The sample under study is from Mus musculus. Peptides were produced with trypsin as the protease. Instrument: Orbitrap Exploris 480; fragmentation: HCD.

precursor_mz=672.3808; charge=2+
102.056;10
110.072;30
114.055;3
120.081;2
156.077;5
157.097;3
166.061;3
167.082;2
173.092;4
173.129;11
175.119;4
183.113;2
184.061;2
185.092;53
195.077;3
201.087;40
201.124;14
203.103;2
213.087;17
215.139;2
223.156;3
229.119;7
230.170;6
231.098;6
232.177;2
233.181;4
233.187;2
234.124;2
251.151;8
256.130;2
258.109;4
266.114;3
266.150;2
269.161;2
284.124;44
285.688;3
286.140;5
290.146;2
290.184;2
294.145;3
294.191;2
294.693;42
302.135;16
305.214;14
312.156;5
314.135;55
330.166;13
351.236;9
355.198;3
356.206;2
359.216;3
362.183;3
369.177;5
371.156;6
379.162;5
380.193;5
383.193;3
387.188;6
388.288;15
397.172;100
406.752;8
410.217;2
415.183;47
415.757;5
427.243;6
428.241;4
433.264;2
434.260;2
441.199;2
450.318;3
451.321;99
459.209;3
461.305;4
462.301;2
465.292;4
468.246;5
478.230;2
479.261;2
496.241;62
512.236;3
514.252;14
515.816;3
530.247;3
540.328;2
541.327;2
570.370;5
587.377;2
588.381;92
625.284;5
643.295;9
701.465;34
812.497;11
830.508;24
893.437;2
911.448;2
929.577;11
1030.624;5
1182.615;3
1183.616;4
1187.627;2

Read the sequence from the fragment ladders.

Neutral mass 1342.747 Da (precursor m/z 672.3808, 2+).

The y ladder begins at 19.018 (water plus a proton) and is read from the C-terminus:
y1 451.321: +432.303 = K(+304.21)
y2 588.381: +137.060 = H
y3 701.465: +113.084 = L/I
y4 830.508: +129.043 = E
y5 929.577: +99.069 = V
y6 1030.624: +101.047 = T
End of the y ladder to MH+: 313.13 = a gap of unknown composition

The b series goes from the N-terminus, and its starting value is a proton (1.007):
b1 114.055: +113.048 = A with the terminal +42.01
b2 185.092: +71.037 = A
b3 314.135: +129.043 = E
b4 415.183: +101.048 = T
b5 514.252: +99.069 = V
b6 643.295: +129.043 = E
b8 893.437: +250.142 = a gap that fits H + L/I (order open)
The whole peptide (MH+ - H2O) lies 432.31 above the last b ion, matching K(+304.21)

The peptide [Acetyl]-AAETVELHK[TMTpro] is the match, with a theoretical mass of 1342.742 Da. The mass differences alone cannot distinguish L from I.

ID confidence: very strong
Ions assigned:
| m/z | ion |
|---|---|
| 451.321 | y1 |
| 588.381 | y2 |
| 701.465 | y3 |
| 830.508 | y4 |
| 415.757 | y4 2+ |
| 929.577 | y5 |
| 465.292 | y5 2+ |
| 1030.624 | y6 |
| 515.816 | y6 2+ |
| 114.055 | b1 |
| 185.092 | b2 |
| 314.135 | b3 |
| 415.183 | b4 |
| 514.252 | b5 |
| 643.295 | b6 |
| 893.437 | b8 |
| 570.370 | y2-H2O |
| 812.497 | y4-H2O |
| 406.752 | y4-H2O 2+ |
| 167.082 | b2-H2O |
| 397.172 | b4-H2O |
| 496.241 | b5-H2O |
| 625.284 | b6-H2O |
| 157.097 | a2 |
| 286.140 | a3 |
| 387.188 | a4 |
| 173.092 | internal-AE-CO |
| 173.129 | internal-TV-CO |
| 183.113 | internal-TV-H2O |
| 201.087 | internal-AE |
| 201.124 | internal-TV |
| 203.103 | internal-ET-CO |
| 213.087 | internal-ET-H2O |
| 223.156 | internal-LH-CO |
| 229.119 | internal-VE |
| 231.098 | internal-ET |
| 251.151 | internal-LH |
| 284.124 | internal-AET-H2O |
| 302.135 | internal-AET |
| 312.156 | internal-ETV-H2O |
| 330.166 | internal-ETV |
| 362.183 | internal-ELH-H2O |
| 380.193 | internal-ELH |
| 459.209 | internal-ETVE |
| 479.261 | internal-VELH |
| 102.056 | immonium E |
| 110.072 | immonium H |
| 305.214 | tag ion |